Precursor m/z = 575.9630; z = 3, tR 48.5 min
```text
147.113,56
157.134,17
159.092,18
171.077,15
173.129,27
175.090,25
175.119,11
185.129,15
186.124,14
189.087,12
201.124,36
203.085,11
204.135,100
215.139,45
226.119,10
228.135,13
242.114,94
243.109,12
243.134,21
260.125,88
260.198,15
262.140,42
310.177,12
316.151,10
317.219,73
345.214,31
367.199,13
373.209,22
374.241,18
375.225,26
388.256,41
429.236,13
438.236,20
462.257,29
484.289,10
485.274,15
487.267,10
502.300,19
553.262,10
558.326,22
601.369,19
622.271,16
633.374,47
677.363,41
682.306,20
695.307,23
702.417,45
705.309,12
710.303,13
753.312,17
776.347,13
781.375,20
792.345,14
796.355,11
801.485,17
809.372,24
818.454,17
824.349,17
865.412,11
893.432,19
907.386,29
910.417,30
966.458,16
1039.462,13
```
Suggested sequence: MAGQH(+57.02)GNATVTVQNLK
How sure: 0.65
Peaks accounted for:
```text
147.113,56 "y_1"
157.134,17 "?"
159.092,18 "?"
171.077,15 "?"
173.129,27 "?"
175.090,25 "a_2"
175.119,11 "?"
185.129,15 "?"
186.124,14 "?"
189.087,12 "?"
201.124,36 "?"
203.085,11 "b_2"
204.135,100 "?"
215.139,45 "?"
226.119,10 "?"
228.135,13 "?"
242.114,94 "?"
243.109,12 "int(GNA)"
243.134,21 "?"
260.125,88 "?"
260.198,15 "y_2"
262.140,42 "?"
310.177,12 "?"
316.151,10 "?"
317.219,73 "?"
345.214,31 "?"
367.199,13 "?"
373.209,22 "int(ATVT)"
374.241,18 "y_3"
375.225,26 "?"
388.256,41 "?"
429.236,13 "?"
438.236,20 "?"
462.257,29 "?"
484.289,10 "y_4-H2O"
485.274,15 "y_4-NH3"
487.267,10 "?"
502.300,19 "y_4"
553.262,10 "?"
558.326,22 "?"
601.369,19 "y_5"
622.271,16 "?"
633.374,47 "?"
677.363,41 "?"
682.306,20 "?"
695.307,23 "?"
702.417,45 "y_6"
705.309,12 "?"
710.303,13 "?"
753.312,17 "b_7"
776.347,13 "?"
781.375,20 "b_15-H2O 2+"
792.345,14 "?"
796.355,11 "a_8"
801.485,17 "y_7"
809.372,24 "?"
818.454,17 "?"
824.349,17 "b_8"
865.412,11 "?"
893.432,19 "?"
907.386,29 "b_9-H2O"
910.417,30 "?"
966.458,16 "?"
1039.462,13 "?"
```

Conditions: Sample species: Fusobacterium nucleatum subsp. nucleatum ATCC 23726. The digesting enzyme was trypsin. The spectra come from Orbitrap Fusion, and fragmentation was by HCD.